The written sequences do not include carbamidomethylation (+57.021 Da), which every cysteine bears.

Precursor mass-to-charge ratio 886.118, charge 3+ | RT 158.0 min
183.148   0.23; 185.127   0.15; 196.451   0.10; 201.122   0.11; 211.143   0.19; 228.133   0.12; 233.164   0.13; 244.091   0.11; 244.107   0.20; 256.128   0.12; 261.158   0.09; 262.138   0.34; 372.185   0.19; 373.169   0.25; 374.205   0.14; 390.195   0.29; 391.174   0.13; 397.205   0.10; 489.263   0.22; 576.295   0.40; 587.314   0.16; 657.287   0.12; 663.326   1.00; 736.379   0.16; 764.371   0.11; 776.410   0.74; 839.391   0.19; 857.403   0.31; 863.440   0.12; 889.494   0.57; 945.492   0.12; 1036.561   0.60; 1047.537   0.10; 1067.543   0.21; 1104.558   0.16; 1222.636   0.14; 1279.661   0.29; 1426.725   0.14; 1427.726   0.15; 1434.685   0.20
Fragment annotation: 262.138 -> y2, 390.195 -> y3, 489.263 -> y4, 576.295 -> y5, 663.326 -> y6, 776.410 -> y7, 889.494 -> y8, 1036.561 -> y9, 1222.636 -> y10, 1279.661 -> y11, 1426.725 -> y12, 397.205 -> b4, 657.287 -> b6, 857.403 -> b8, 1067.543 -> b10, 1434.685 -> b13, 372.185 -> y3-H2O, 373.169 -> y3-NH3, 839.391 -> b8-H2O, 183.148 -> int PI-CO, 201.122 -> int SL, 211.143 -> int PI, 228.133 -> int VQ, 233.164 -> int FL-CO, 244.091 -> int QD, 244.107 -> int GW, 261.158 -> int FL, 374.205 -> int PLY, 391.174 -> int FGW, 764.371 -> int PLYFGW, 1427.726 -> y12 13C
Call: GPIEEMSLPLYFGWFLLSSVQDK, 99%
PTMs: none
Calculated mass: 2655.3295 Da
Matched intensity: 87%
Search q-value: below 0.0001
Protein match: 2',3'-cyclic-nucleotide 3'-phosphodiesterase (cnp, A0A671XM69)
Protein positions: 495-517

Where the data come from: Taxon: Sparus aurata. Recorded for this sample: material: skin mucus; treatment: repeated net-handling. The peptides come from proteins digested with trypsin. Instrument for these spectra: Q Exactive.